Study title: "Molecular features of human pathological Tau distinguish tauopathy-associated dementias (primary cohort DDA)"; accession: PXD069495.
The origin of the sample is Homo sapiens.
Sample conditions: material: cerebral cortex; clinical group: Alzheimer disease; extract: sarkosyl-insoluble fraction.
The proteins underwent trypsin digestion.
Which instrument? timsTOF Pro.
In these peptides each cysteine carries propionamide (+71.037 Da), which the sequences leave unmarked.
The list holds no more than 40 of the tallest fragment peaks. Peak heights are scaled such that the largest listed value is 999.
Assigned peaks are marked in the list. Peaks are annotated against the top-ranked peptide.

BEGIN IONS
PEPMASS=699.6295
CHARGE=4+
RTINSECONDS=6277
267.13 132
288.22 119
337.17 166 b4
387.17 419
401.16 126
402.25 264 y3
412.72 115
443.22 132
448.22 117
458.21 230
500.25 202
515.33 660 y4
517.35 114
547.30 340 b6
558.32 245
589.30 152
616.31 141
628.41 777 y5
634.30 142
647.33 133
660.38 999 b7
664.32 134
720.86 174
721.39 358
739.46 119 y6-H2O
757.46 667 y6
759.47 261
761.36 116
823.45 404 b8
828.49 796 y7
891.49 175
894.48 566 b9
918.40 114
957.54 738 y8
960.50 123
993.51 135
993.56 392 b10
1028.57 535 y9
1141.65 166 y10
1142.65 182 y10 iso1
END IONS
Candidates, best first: {"GHAAPILYAVWAEAGFLAEAELLNLR": "99%"}
PTMs: none
Chemical formula: C131H199N33O35
Calculated mass: 2794.4806 Da
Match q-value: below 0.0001
Protein's organism: Homo sapiens
Precursor neutral mass: 2794.489 Da
Order not shown by the fragments: G1-A4, P5-I6, W11-F16, N24-R26